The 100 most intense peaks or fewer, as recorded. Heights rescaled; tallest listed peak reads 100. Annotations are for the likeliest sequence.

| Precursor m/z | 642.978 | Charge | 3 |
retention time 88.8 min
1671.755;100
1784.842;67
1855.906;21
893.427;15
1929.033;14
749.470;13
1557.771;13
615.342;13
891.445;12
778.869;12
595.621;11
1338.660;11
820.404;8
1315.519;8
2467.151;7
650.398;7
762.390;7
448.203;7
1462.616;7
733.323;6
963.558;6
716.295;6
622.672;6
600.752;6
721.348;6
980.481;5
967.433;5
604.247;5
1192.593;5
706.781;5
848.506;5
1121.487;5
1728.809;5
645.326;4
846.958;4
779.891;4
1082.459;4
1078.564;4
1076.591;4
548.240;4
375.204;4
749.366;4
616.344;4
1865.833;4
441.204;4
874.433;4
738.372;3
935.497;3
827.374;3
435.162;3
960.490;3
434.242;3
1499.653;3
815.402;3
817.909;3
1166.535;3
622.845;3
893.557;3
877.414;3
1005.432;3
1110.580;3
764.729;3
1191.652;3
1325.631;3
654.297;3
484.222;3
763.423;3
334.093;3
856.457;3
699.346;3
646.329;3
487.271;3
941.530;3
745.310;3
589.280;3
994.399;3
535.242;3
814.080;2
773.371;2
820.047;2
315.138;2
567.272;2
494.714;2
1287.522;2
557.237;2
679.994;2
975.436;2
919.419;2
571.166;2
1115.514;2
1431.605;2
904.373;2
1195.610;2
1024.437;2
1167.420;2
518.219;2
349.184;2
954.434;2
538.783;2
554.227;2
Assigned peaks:
518.219	int. AIDW[Dioxidation]
538.783	y10 2+
595.621	y15 3+
615.342	y6
616.344	y6 isotope
778.869	y13 2+
827.374	y14-H2O 2+
874.433	y8-NH3
891.445	y8
1338.660	y12
1671.755	y14
1784.842	y15
Interpretation: AAIDW[Dioxidation]FDGKEFSGNPIK (prob. 90%)
Elemental formula: C88H127N21O28 | Monoisotopic mass: 1925.9159 Da | Source protein: RNA-binding protein FUS (FUS, P35637) | Organism: Homo sapiens

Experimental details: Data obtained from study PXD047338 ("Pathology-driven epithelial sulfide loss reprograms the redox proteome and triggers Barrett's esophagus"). Organism: Homo sapiens. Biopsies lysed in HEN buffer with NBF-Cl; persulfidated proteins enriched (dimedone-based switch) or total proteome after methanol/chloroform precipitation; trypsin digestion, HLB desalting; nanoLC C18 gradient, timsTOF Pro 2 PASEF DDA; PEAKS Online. Sample details: material: esophageal biopsy. Proteins were proteolysed with trypsin. Acquired on timsTOF Pro 2.